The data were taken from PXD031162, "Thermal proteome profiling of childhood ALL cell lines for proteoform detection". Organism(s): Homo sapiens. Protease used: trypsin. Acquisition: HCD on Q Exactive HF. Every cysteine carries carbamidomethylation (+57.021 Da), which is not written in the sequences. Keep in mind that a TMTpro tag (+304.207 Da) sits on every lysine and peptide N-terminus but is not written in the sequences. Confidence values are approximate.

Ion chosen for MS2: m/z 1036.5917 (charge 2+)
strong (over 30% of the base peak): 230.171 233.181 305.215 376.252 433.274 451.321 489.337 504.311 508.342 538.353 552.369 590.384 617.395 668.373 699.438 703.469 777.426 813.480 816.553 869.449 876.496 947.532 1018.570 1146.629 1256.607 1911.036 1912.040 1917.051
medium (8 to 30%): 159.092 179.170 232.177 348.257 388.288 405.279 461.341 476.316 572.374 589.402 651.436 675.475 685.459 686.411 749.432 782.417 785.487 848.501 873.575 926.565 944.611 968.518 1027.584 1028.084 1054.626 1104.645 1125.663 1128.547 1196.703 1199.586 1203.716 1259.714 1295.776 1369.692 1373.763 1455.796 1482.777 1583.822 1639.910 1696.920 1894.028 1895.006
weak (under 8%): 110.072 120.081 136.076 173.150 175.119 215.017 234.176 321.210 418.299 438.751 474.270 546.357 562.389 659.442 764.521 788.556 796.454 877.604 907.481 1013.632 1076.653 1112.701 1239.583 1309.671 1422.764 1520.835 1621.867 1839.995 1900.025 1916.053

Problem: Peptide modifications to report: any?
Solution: No, none to report.

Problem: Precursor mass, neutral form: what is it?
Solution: A neutral mass of 2071.169 Da follows from (m/z − 1.00728) × 2.

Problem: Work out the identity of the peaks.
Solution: imm. F 120.081; intact tag 305.215; a1 405.279; b1 433.274; y1 451.321; a2 476.316; b2 504.311; y2 552.369; a3 589.402; b3 617.395; y3 699.438; a4 749.432; b4 777.426; y4-NH3 796.454; y4 813.480; a5 848.501; b5 876.496; y5 926.565; b6 947.532; b7 1018.570; precursor-H2O^2+ 1027.584; precursor-NH3^2+ 1028.084; y6 1054.626; y7 1125.663; b8 1146.629; y8 1196.703; b9 1259.714; y9 1295.776; b10 1373.763; y10 1455.796; b11 1520.835; b12 1621.867; y12 1639.910

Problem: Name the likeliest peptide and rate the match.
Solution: QALCVAAQLNFTK (prob. 0.90)

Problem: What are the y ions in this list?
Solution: y1, y2, y3, y4, y5, y6, y7, y8, y9, y10 and y12.

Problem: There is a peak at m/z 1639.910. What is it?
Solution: What appears at m/z 1639.910 is y12, namely the last 12 residues (ALCVAAQLNFTK), charge 1+.